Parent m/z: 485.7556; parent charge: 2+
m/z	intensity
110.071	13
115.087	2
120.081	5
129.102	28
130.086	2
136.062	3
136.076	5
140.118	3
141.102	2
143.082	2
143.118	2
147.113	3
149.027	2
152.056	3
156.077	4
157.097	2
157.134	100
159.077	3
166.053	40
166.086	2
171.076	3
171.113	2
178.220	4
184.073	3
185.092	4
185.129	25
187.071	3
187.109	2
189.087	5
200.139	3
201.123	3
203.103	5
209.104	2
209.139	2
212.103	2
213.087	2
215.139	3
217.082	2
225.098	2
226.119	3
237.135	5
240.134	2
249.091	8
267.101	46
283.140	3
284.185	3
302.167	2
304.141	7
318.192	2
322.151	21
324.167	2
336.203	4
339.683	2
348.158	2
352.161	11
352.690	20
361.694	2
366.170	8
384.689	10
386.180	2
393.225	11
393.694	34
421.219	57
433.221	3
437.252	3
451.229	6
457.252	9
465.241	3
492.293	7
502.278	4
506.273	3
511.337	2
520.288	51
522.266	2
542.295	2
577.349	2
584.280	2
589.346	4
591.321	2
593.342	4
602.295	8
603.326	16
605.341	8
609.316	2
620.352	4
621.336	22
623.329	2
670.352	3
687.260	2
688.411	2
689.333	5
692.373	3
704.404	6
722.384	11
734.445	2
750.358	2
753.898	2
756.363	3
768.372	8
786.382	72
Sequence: ALPSHVVTM[Oxidation] (99%)
Modifications: oxidation on M9 | Mass error: +1.3 ppm | Matched intensity: 70% | Bonds covered: 7 of 8 | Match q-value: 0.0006 | Protein match: Citrate synthase, mitochondrial (CS, O75390) | Location: 146-154 | Neutral mass: 969.497 Da | Order not shown by the fragments: A1-L2
Annotated peaks:
166.053 → y1
267.101 → y2
366.170 → y3
465.241 → y4
602.295 → y5
689.333 → y6
786.382 → y7
393.694 → y7²⁺
185.129 → b2
506.273 → b5
605.341 → b6
704.404 → b7
203.103 → y2-CH4SO
249.091 → y2-H2O
348.158 → y3-H2O
584.280 → y5-H2O
722.384 → y7-CH4SO
768.372 → y7-H2O
361.694 → y7-CH4SO²⁺
384.689 → y7-H2O²⁺
157.134 → a2
577.349 → a6
157.097 → PS-CO internal
185.092 → PS internal
201.123 → VT internal
209.139 → HV-CO internal
225.098 → SH internal
237.135 → HV internal
304.141 → PSH-H2O internal
322.151 → PSH internal
324.167 → SHV internal
336.203 → HVV internal
421.219 → PSHV internal
437.252 → HVVT internal
520.288 → PSHVV internal
621.336 → PSHVVT internal
110.071 → H immonium

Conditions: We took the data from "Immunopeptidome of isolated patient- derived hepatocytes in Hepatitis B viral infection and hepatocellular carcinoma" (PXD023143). Species: Homo sapiens. Recorded for this sample: extract: HLA-I bound peptides (immunoprecipitation). There was no protease digestion in this experiment. Instrument: Orbitrap Fusion Lumos; fragmentation: HCD.